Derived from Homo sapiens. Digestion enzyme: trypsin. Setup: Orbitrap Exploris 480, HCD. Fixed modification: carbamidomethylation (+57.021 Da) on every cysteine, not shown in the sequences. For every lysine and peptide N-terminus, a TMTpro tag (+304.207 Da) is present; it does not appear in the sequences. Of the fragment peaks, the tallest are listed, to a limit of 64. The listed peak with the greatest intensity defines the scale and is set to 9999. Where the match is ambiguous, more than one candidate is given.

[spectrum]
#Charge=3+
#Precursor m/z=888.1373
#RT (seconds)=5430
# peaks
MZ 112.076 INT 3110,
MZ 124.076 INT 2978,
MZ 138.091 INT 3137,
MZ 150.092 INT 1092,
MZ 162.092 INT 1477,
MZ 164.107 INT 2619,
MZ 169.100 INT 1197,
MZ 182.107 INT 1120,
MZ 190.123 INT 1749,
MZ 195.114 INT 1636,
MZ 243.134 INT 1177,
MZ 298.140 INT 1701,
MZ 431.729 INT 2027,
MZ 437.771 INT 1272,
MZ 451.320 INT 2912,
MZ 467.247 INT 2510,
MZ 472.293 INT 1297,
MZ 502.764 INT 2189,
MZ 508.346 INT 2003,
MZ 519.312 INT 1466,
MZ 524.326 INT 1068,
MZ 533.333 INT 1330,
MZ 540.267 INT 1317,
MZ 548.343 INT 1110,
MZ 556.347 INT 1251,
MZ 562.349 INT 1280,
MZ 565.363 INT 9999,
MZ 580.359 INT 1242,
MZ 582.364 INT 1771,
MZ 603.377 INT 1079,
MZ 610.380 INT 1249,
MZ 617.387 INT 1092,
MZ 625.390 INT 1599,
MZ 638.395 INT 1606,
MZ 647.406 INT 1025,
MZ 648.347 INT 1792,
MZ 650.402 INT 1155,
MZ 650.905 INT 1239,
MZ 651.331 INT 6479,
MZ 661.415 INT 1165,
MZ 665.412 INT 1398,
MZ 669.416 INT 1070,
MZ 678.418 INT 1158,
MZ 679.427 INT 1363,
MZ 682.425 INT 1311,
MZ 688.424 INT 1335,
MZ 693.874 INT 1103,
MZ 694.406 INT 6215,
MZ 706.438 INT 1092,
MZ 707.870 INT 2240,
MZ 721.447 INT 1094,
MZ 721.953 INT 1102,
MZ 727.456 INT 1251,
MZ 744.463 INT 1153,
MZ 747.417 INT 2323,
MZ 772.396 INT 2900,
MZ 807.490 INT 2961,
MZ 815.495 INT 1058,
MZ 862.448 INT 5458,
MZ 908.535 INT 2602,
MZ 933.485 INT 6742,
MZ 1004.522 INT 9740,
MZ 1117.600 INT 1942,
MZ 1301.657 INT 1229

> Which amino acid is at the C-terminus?
It is lysine (K).

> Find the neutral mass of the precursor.
2661.390 Da, calculated as (m/z − 1.00728) × 3.

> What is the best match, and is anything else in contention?
  VDEVDAALS[Phospho]DLEITLEGGK	fairly confident, 90%

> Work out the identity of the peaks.
mz,ion
243.13,LE internal
451.32,y1
508.35,y2
519.31,b2
565.36,y3
648.35,b3
694.41,y4
747.42,b4
807.49,y5
862.45,b5
908.54,y6
933.49,b6
1004.52,b7
1117.60,b8
1301.66,b10-H3PO4

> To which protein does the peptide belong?
Fermitin family homolog 2 (FERMT2, Q96AC1), residues 343 to 361.